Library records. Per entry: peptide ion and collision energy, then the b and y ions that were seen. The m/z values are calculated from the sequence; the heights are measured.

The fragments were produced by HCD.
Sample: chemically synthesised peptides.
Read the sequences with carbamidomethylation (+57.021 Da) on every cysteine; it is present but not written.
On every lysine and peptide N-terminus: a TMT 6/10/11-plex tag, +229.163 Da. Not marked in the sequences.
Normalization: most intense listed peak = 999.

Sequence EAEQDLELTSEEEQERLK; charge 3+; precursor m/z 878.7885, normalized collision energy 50
1) 802.378/999 [b5]
2) 359.213/639 [b1]
3) 559.292/440 [b3]
4) 430.250/410 [b2]
5) 376.276/290 [y1]
6) 489.360/170 [y2]
7) 687.351/150 [b4]
8) 915.462/120 [b6]
9) 1044.505/120 [b7]
10) 645.461/40 [y3]
11) 902.562/30 [y5]
12) 323.234/20 [y3²⁺]
13) 774.503/20 [y4]
14) 1031.605/20 [y6]
15) 1160.647/20 [y7]
16) 1376.722/20 [y9]
17) 1477.770/10 [y10]

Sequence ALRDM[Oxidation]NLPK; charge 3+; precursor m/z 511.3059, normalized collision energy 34
1) 473.328/999 [y2]
2) 343.213/410 [b4²⁺]
3) 237.168/350 [y2²⁺]
4) 376.276/140 [y1]
5) 473.753/130 [b6²⁺]
6) 285.700/100 [b3²⁺]
7) 416.731/60 [b5²⁺]
8) 530.295/60 [b7²⁺]
9) 414.291/50 [b2]
10) 586.413/50 [y3]
11) 301.207/40 [b1]
12) 293.710/30 [y3²⁺]
13) 700.456/30 [y4]
14) 847.491/10 [y5]

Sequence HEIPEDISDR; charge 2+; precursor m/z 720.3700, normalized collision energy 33
1) 175.119/999 [y1]
2) 490.262/979 [y4]
3) 496.272/789 [b2]
4) 609.356/749 [b3]
5) 950.478/529 [b6]
6) 831.384/519 [y7]
7) 367.229/470 [b1]
8) 944.468/250 [y8]
9) 1073.511/230 [y9]
10) 475.743/170 [b6²⁺]
11) 605.289/160 [y5]
12) 1265.621/160 [b9]
13) 835.451/90 [b5]
14) 377.178/80 [y3]
15) 290.146/40 [y2]
16) 1150.594/30 [b8]